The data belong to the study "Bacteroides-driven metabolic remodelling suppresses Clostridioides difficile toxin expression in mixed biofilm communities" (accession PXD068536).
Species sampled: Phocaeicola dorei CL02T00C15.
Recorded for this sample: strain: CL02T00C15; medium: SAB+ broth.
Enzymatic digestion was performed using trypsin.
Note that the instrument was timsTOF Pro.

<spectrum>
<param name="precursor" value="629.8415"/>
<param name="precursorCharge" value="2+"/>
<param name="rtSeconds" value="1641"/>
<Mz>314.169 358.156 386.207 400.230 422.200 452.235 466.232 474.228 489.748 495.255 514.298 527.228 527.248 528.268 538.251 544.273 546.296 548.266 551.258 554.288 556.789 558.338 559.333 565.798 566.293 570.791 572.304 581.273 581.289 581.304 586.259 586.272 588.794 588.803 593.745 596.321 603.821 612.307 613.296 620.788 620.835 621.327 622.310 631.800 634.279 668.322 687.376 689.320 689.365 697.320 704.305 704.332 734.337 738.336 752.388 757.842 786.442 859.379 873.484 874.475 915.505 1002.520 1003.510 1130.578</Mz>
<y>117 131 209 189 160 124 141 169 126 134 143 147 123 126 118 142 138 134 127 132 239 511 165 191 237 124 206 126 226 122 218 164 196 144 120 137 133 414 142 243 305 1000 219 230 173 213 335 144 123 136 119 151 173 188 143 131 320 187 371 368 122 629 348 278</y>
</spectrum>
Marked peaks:
  386.207 b3
  554.288 b5-H2O
  556.789 y10-H2O^2+
  558.338 y5
  565.798 y10^2+
  572.304 b5
  620.835 precursor-H2O^2+
  621.327 precursor-NH3^2+
  687.376 y6
  786.442 y7
  873.484 y8
  1002.520 y9
  1130.578 y10
Hits:
- KQESVEGLVNR (secure)
Elemental formula: C52H91N17O19
Monoisotopic mass: 1257.6677 Da
Bond coverage: 6 of 10
Order not shown by the fragments: G7-R11